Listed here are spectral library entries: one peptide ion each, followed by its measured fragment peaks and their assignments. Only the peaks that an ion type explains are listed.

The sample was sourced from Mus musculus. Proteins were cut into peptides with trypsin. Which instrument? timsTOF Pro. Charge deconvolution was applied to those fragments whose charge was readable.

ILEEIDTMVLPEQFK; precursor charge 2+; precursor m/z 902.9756
356.215 : 10.0 b3
358.158 : 2.6 internal EID
405.212 : 3.8 y3-NH3
447.193 : 2.2 internal DTMV
457.268 : 2.8 a4
467.246 : 7.0 b4-H2O
485.258 : 19.6 b4
487.266 : 3.8 y8-H2O(2+)
598.343 : 4.4 b5
648.332 : 100.0 y5
695.365 : 3.4 b6-H2O
713.376 : 3.9 b6
761.417 : 53.3 y6
796.401 : 3.7 b7-H2O
860.490 : 7.7 y7
927.444 : 5.1 b8-H2O
945.474 : 7.0 b8
991.518 : 6.0 y8
1044.527 : 4.5 b9
1092.576 : 15.8 y9
1207.604 : 18.3 y10
1302.685 : 1.8 y11-H2O
1320.683 : 7.0 y11
Confidence in the match: 99%

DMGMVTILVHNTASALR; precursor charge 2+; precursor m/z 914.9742
247.073 : 1.9 b2
304.091 : 26.9 b3
332.164 : 3.2 internal MVT
419.179 : 2.8 internal MGMV
435.131 : 19.6 b4
445.248 : 2.4 internal MVTI
446.268 : 4.4 y4
534.197 : 14.0 b5
597.849 : 4.6 y11(2+)
617.235 : 5.2 b6-H2O
618.355 : 5.0 y6
635.251 : 18.8 b6
648.375 : 9.7 y12(2+)
730.323 : 12.2 b7-H2O
732.396 : 19.5 y7
748.332 : 6.7 b7
843.401 : 17.6 b8-H2O
852.428 : 6.6 y8-NH3
857.474 : 4.8 y16(2+)
869.458 : 89.7 y8
960.505 : 2.9 b9
968.527 : 16.0 y9
1081.612 : 69.9 y10
1097.538 : 1.6 b10
1194.697 : 9.7 y11
1277.733 : 1.3 y12-H2O
1295.739 : 25.5 y12
1394.829 : 4.5 y13
1828.938 : 100.0 precursor
Confidence in the match: 99%

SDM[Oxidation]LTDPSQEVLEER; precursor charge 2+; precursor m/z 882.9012
350.099 : 22.4 b3
463.184 : 10.0 b4
541.258 : 4.8 internal PSQEV
546.218 : 22.1 b5-H2O
546.285 : 40.4 y4
564.231 : 33.6 b5
601.285 : 28.6 y10(2+)
645.356 : 7.8 y5
661.248 : 25.7 b6-H2O
679.262 : 23.1 b6
830.376 : 7.9 y14-H2O(2+)
902.449 : 10.0 y7
1086.537 : 100.0 y9
1120.437 : 5.3 b10
1201.565 : 34.7 y10
1302.621 : 12.0 y11
1314.592 : 3.8 b12-H2O
1545.724 : 7.6 y13-NH3
Confidence in the match: 99%